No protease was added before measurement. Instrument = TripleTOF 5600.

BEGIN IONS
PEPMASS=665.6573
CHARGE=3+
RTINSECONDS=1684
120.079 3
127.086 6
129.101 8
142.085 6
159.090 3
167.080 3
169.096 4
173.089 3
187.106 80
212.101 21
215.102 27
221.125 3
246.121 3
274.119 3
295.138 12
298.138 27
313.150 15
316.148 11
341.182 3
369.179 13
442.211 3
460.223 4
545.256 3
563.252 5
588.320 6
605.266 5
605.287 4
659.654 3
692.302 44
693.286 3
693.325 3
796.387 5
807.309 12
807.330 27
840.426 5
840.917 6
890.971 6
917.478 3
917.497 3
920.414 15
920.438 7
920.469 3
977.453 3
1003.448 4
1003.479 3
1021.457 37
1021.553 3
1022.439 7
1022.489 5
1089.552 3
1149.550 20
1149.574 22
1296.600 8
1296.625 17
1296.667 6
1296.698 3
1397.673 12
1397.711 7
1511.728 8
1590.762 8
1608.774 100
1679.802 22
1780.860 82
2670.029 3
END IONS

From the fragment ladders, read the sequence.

The 3+ precursor ion, m/z 665.6573, has neutral mass 1993.950 Da.

From a start of water plus a proton (19.018), the y ions read from the C-terminal end:
y ion 605.266: +586.248 = unidentified residues
y ion 692.302: +87.036 = S
y ion 807.330: +115.028 = D
y ion 920.414: +113.084 = L/I
y ion 1021.457: +101.043 = T
y ion 1149.550: +128.093 = K
y ion 1296.625: +147.075 = F
y ion 1397.673: +101.048 = T
y ion 1511.728: +114.055 = N
y ion 1608.774: +97.046 = P
y ion 1679.802: +71.028 = A
y ion 1780.860: +101.058 = T
From the last y ion to the intact peptide (MH+): 214.10 = possibly D + V (order not shown)

b ions read from the N-terminal end; the starting point is a proton (1.007):
b2 215.102: +214.095 = possibly D + V (order not shown)
b3 316.148: +101.046 = T

Result: {214.095}TAPNTFKTLDS{586.248}, incomplete where a mass is shown. Leu and Ile weigh the same, so both are written L.

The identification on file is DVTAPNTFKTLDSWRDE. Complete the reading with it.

DV weighs 214.095, for the gap of 214.095.
WRDE weighs 586.250, for the gap of 586.248.
Total: 1993.938 Da calculated, 1993.950 Da from the precursor.

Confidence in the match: very strong, 99%
Peak identities:
F immonium 120.079
W immonium 159.090
internal AP 169.096
internal TA 173.089
a2 187.106
internal PN 212.101
b2 215.102
internal SW-28 246.121
internal SW 274.119
internal PNT-18 295.138
b3-18 298.138
internal PNT 313.150
b3 316.148
b4-18 369.179
internal PNTF 460.223
internal DSWR 545.256
internal PNTFK 588.320
y4 605.266
precursor-18(3+) 659.654
y5 692.302
y13-17(2+) 796.387
y6 807.330
y7 920.414
y8-18 1003.448
y8 1021.457
y9 1149.550
y10 1296.625
y11 1397.673
y12 1511.728
y13-18 1590.762
y13 1608.774
y14 1679.802
y15 1780.860